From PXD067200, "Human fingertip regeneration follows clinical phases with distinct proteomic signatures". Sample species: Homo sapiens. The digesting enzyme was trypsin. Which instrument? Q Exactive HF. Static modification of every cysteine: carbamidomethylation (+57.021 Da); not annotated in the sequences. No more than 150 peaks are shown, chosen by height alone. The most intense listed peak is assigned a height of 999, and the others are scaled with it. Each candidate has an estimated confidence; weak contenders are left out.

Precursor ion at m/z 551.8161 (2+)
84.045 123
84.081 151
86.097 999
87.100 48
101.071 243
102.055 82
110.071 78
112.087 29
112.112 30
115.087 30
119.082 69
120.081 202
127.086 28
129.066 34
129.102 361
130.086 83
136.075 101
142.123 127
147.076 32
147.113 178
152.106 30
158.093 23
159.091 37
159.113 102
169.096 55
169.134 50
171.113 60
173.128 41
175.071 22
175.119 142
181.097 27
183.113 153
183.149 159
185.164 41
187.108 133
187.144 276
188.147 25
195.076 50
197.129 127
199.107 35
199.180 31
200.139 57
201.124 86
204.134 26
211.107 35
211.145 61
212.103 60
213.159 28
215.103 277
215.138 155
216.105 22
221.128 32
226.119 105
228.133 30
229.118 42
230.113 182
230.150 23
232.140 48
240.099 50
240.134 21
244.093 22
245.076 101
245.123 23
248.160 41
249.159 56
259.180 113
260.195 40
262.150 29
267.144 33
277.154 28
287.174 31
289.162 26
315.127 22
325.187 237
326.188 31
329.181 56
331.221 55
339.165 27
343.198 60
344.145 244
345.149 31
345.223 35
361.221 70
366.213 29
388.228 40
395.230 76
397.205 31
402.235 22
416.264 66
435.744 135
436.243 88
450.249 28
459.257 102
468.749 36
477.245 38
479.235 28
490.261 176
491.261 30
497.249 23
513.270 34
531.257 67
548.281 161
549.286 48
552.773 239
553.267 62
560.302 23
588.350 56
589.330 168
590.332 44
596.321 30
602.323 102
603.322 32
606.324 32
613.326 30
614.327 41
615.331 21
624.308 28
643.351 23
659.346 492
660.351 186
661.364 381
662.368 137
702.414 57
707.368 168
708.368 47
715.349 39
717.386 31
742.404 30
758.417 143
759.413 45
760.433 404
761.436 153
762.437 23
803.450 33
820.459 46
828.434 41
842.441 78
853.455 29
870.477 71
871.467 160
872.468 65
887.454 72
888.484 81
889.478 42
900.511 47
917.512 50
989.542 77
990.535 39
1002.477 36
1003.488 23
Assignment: ITQVLH[Oxidation]FTK (prob. 90%)
PTMs: oxidation on H6; Formula: C51H83N13O14; Mass error: -0.5 ppm; Matched intensity: 44%; Bonds covered: 8 of 8; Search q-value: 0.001; Precursor neutral mass: 1101.618 Da; Order not fixed by the main ion series: none
Matched peaks: 147.11 = y1, 248.16 = y2, 395.23 = y3, 548.28 = y4, 661.36 = y5, 760.43 = y6, 888.48 = y7, 989.54 = y8, 215.14 = b2, 343.20 = b3, 129.10 = y1-H2O, 130.09 = y1-NH3, 230.15 = y2-H2O, 531.26 = y4-NH3, 643.35 = y5-H2O, 870.48 = y7-H2O, 871.47 = y7-NH3, 435.74 = y7-H2O(2+), 197.13 = b2-H2O, 325.19 = b3-H2O, 187.14 = a2, 329.18 = internal-TQV, 366.21 = internal-VLH[Oxidation], 84.05 = immonium Q-NH3, 84.08 = immonium K-NH3, 86.10 = immonium L/I, 101.07 = immonium Q, 110.07 = immonium H, 120.08 = immonium F, 87.10 = immonium L/I iso1, 188.15 = a2 iso1, 326.19 = b3-H2O iso1, 436.24 = y7-H2O(2+) iso1, 549.29 = y4 iso1, 662.37 = y5 iso1, 761.44 = y6 iso1, 762.44 = y6 iso2, 872.47 = y7-NH3 iso1